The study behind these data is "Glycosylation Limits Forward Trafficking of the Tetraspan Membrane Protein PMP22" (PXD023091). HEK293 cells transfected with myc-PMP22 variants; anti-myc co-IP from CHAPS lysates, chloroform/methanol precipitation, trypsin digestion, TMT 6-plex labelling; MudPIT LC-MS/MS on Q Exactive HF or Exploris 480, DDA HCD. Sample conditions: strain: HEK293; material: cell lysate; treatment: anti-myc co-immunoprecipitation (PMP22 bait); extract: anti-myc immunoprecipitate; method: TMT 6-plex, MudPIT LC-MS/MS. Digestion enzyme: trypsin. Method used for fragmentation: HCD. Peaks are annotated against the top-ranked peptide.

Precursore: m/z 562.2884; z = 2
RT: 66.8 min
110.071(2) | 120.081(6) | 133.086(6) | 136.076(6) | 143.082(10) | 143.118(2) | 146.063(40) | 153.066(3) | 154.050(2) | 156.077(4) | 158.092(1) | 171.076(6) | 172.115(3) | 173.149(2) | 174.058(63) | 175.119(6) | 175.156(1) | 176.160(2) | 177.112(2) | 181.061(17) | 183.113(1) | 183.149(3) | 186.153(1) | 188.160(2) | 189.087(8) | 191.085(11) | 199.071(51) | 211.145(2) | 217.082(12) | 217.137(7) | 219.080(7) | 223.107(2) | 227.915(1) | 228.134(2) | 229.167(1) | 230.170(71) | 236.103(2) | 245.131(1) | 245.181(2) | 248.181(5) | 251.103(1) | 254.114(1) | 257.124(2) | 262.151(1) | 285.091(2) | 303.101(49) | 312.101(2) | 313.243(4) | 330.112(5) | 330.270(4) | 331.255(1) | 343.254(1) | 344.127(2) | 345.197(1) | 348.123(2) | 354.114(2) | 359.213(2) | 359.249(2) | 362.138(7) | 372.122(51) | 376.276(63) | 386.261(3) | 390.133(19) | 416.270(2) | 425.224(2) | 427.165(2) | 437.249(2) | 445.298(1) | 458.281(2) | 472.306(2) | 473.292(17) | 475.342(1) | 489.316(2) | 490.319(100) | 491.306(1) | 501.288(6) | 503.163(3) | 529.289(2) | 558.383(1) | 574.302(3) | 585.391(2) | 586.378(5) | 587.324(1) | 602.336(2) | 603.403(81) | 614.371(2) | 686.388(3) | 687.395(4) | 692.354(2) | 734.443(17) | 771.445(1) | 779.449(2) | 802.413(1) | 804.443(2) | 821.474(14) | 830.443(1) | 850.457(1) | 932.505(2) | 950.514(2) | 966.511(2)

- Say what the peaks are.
  376.276 y1
490.319 y2
603.403 y3
734.443 y4
821.474 y5
950.514 y6
174.058 b1
303.101 b2
390.133 b3
359.249 y1-NH3
472.306 y2-H2O
473.292 y2-NH3
585.391 y3-H2O
586.378 y3-NH3
359.213 y4-NH3 2+
804.443 y5-NH3
932.505 y6-H2O
285.091 b2-H2O
372.122 b3-H2O
503.163 b4-H2O
146.063 a1
362.138 a3
189.087 internal-ES-CO
191.085 internal-SM-CO
199.071 internal-ES-H2O
217.082 internal-ES
217.137 internal-ML-CO
219.080 internal-SM
228.134 internal-LN
245.131 internal-ML
330.112 internal-ESM-H2O
348.123 internal-ESM
230.170 tag ion

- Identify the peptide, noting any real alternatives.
  (+42.01)-MESMLNK(+229.16)
Confidence: 99%
Close rivals: none found

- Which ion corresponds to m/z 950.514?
  m/z 950.514 is identified as y6, representing the last 6 residues (ESMLNK), charge 1+.

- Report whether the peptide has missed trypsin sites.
  Count: 0.

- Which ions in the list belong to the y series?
  y1, y2, y3, y4, y5 and y6.

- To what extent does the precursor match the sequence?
  The deviation from the calculated m/z of 562.2881 is +0.6 ppm.